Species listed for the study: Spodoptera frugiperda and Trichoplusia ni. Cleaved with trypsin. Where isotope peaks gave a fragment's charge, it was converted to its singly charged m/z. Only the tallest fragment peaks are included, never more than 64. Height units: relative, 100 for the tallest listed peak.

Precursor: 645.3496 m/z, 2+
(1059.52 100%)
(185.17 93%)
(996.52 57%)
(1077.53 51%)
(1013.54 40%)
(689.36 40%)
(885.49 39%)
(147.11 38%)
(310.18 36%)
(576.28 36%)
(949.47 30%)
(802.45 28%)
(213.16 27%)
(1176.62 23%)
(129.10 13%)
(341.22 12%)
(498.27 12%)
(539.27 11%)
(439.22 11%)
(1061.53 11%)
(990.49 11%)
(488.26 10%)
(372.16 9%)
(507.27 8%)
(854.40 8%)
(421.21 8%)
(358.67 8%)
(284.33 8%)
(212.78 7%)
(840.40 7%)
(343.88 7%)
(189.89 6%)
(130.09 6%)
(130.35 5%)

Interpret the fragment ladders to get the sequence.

Precursor: m/z 645.3496; charge: 2+; neutral mass: 1288.685 Da.

From a start of water plus a proton (19.018), the y ions read from the C-terminal end:
y1 147.11: +128.09 = K
y2 310.18: +163.07 = Y
y3 439.22: +129.04 = E
y4 576.28: +137.06 = H
y5 689.36: +113.08 = L/I
y6 802.45: +113.09 = L/I
y7 949.47: +147.02 = M(+15.99)
y8 1077.53: +128.06 = Q
y9 1176.62: +99.09 = V
Final y -> MH+: 113.07 = L/I

b series, reading in from the N-terminus, initial value a proton (1.007):
b2 213.16: +212.15 = a gap that could be L/I + V
b3 341.22: +128.06 = Q
b4 488.26: +147.04 = M(+15.99)

So the match is LVQM[Oxidation]ILHEYK, and its mass works out to 1288.685 Da. Caveat: nothing in these steps tells L from I.

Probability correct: 99%
Labelled peaks: 129.10 y1-H2O | 130.09 y1-NH3 | 147.11 y1 | 185.17 a2 | 213.16 b2 | 310.18 y2 | 341.22 b3 | 421.21 y3-H2O | 439.22 y3 | 488.26 b4 | 507.27 y8-CH4SO²⁺ | 539.27 y8²⁺ | 576.28 y4 | 689.36 y5 | 802.45 y6 | 885.49 y7-CH4SO | 949.47 y7 | 1013.54 y8-CH4SO | 1059.52 y8-H2O | 1077.53 y8 | 1176.62 y9